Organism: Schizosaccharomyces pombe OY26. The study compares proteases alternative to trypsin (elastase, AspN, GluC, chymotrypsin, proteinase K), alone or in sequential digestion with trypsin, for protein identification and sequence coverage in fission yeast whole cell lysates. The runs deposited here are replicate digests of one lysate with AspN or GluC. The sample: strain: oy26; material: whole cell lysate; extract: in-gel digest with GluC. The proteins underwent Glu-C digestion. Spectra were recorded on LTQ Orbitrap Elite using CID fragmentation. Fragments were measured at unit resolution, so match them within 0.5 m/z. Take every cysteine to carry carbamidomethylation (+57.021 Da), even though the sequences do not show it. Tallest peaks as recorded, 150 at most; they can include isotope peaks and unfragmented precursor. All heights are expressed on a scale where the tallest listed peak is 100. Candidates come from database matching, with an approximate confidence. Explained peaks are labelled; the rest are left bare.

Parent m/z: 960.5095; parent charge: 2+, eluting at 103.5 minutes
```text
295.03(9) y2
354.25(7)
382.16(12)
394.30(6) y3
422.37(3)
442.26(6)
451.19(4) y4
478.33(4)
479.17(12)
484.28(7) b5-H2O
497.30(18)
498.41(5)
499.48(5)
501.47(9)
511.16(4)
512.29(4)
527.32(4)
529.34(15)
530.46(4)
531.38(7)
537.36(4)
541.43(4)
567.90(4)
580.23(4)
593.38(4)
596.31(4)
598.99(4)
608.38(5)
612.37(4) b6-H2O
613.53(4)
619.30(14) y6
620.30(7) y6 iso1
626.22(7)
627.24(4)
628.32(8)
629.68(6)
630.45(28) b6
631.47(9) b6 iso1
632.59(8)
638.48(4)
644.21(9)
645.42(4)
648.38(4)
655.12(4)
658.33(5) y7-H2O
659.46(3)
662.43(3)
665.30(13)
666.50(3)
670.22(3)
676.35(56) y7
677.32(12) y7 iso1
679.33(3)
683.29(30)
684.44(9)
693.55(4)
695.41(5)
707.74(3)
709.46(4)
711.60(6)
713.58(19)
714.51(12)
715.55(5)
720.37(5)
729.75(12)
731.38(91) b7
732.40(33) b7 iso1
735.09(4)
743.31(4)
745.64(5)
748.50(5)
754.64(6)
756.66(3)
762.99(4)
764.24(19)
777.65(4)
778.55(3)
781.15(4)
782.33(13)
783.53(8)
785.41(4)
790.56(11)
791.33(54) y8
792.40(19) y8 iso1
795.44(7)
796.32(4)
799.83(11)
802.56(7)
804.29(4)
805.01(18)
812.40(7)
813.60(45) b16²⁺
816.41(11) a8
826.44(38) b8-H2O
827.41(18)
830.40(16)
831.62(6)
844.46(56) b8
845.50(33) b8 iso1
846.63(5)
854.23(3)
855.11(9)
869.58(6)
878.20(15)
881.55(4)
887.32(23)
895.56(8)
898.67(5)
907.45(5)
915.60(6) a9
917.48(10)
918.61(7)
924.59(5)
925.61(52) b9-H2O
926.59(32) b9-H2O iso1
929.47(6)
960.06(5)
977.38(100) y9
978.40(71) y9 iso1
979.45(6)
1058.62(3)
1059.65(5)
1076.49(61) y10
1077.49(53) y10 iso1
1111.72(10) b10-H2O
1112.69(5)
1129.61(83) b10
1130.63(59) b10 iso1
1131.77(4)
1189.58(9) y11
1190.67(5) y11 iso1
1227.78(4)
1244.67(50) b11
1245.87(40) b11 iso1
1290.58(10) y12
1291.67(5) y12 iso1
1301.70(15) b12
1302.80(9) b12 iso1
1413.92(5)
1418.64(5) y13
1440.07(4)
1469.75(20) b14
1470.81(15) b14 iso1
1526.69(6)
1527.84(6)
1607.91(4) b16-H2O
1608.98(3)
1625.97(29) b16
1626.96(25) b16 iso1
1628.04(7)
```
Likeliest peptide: VITTSKTIVWN(+0.98)GPAGVFE
Estimated probability: 0.99
Alternative assignments: none found
Modifications: deamidation on N11
Explained intensity: 64%
Cleavages seen: 11 of 17
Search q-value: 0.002
From protein: Phosphoglycerate kinase (pgk1, O60101)
Location: 324-341
Taxon: Schizosaccharomyces pombe
Order taken from the database: V1-S5, P13-A14, F17-E18